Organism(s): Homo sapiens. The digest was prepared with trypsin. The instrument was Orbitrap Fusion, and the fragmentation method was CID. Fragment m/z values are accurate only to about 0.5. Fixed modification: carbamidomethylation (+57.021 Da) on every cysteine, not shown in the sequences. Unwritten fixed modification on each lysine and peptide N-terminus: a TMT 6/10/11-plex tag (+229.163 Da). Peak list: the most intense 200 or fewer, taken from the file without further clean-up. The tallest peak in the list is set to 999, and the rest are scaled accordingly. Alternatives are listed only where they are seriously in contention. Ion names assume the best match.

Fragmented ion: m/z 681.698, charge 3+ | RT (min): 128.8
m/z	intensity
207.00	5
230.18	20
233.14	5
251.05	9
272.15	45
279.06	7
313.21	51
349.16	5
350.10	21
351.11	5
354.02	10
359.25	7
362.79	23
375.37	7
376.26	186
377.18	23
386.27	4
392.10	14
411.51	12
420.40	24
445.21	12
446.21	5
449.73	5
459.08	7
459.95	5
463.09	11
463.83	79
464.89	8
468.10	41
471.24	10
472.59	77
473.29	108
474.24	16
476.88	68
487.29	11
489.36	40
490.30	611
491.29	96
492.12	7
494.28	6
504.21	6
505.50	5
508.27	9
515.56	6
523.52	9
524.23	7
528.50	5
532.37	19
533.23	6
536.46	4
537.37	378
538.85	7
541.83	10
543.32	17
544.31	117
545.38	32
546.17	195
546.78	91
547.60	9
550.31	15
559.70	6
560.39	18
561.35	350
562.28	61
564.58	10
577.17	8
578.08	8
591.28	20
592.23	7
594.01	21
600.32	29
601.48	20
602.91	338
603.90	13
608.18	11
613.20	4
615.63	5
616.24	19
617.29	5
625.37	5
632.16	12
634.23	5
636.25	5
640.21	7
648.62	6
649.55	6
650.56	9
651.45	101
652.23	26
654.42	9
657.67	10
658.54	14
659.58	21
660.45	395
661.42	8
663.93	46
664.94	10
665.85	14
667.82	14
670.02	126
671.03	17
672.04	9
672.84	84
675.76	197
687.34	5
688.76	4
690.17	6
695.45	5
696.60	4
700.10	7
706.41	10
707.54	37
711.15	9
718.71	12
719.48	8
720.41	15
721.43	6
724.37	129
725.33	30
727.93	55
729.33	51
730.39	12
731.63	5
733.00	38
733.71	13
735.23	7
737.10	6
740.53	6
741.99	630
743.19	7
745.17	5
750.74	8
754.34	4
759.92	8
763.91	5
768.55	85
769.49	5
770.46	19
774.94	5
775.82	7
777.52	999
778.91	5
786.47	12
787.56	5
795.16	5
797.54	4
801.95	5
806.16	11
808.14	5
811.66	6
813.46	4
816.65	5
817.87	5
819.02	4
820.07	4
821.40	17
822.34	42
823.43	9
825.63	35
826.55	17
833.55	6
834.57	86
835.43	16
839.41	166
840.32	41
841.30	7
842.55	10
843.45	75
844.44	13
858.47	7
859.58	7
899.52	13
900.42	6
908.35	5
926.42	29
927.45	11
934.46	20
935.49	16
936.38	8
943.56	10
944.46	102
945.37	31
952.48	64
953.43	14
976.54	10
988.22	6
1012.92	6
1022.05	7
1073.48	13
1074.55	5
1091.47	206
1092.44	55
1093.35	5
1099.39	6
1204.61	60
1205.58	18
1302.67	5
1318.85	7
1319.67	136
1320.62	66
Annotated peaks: 376.26 [y1 +K], 490.30 [y2 +N], 561.35 [y3 +A], 724.37 [y4 +Y], 362.79 [y4^2+], 839.41 [y5 +D], 420.40 [y5^2+], 952.48 [y6 +L], 476.88 [y6^2+], 600.32 [b3 +EQL], 729.33 [b4 +E], 843.45 [b5 +N], 944.46 [b6 +T], 1091.47 [b7 +F], 546.17 [b7^2+], 1204.61 [b8 +L], 602.91 [b8^2+], 1319.67 [b9 +D], 660.45 [b9^2+], 741.99 [b10^2+ +Y], 777.52 [b11^2+ +A], 834.57 [b12^2+ +N], 544.31 [y3-NH3], 822.34 [y5-NH3], 934.46 [y6-H2O], 926.42 [b6-H2O], 463.83 [b6-H2O^2+], 537.37 [b7-H2O^2+], 651.45 [b9-H2O^2+], 733.00 [b10-H2O^2+], 768.55 [b11-H2O^2+], 675.76 [prec-H2O^3+], 377.18 [y1 isotope], 491.29 [y2 isotope], 545.38 [y3-NH3 isotope], 562.28 [y3 isotope], 725.33 [y4 isotope], 730.39 [b4 isotope], 823.43 [y5-NH3 isotope], 840.32 [y5 isotope], 844.44 [b5 isotope], 927.45 [b6-H2O isotope], 945.37 [b6 isotope], 953.43 [y6 isotope], 1092.44 [b7 isotope], 1205.58 [b8 isotope], 1320.62 [b9 isotope]
Best candidate: EQLENTFLDYANK
How sure: 99%
Formula: C86[13C]8H145N19[15N]2O29; Explained intensity: 76%; Cleavages seen: 10 of 12; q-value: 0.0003; Organism: Homo sapiens; Measured neutral mass: 2042.072 Da; Order taken from the database: E1-L3